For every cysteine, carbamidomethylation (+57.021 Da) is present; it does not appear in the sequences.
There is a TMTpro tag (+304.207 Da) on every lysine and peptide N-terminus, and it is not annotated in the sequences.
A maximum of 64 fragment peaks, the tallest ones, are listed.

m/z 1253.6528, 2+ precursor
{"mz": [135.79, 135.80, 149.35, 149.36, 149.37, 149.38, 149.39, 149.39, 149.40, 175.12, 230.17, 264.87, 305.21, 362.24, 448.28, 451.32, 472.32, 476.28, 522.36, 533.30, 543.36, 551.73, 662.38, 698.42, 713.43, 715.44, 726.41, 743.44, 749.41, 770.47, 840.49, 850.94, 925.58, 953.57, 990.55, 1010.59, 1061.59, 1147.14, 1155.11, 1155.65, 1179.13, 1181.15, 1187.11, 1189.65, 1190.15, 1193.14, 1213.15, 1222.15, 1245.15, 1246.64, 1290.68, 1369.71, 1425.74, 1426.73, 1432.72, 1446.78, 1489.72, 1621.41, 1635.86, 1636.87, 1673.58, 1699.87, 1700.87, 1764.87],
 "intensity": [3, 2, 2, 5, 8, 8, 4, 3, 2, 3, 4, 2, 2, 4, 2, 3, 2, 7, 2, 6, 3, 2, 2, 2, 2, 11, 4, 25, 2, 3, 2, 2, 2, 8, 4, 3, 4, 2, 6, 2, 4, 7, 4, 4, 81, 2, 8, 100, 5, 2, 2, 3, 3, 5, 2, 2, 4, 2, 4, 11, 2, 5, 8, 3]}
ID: GNGPLPLGGSGLM[Oxidation]EEM[Oxidation]SALLAR, probable
Modified residues: oxidation on M13 and oxidation on M16
Molecular formula: C100[13C]7H181N27[15N]2O35S2
Cleavages seen: 10 of 21
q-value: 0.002
Protein: Protein enabled homolog (ENAH, Q8N8S7)
Residues: 433-454
Species: Homo sapiens
Observed mass: 2505.291 Da
Stretches of unproven order: P4-L5, G9-S17, L19-A21
Fragment annotation: y1 (175.12), intact tag (305.21), b1 (362.24), a2 (448.28), y4 (472.32), b2 (476.28), b3 (533.30), y5 (543.36), y7-64 (713.43), a5 (715.44), b5-17 (726.41), b5 (743.44), b6 (840.49), a7 (925.58), b7 (953.57), b8 (1010.59), y15-64 (1489.72), y17-64 (1699.87), y17-64 13C (1700.87)

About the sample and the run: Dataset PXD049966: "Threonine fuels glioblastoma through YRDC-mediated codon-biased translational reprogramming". This one is from Homo sapiens. Experimental condition: strain: GSC456; material: glioblastoma stem cells; health: glioblastoma; fraction: 04. Peptides were generated by digestion with trypsin. The fragmentation method was HCD, and the measurements were made on Orbitrap Fusion Lumos.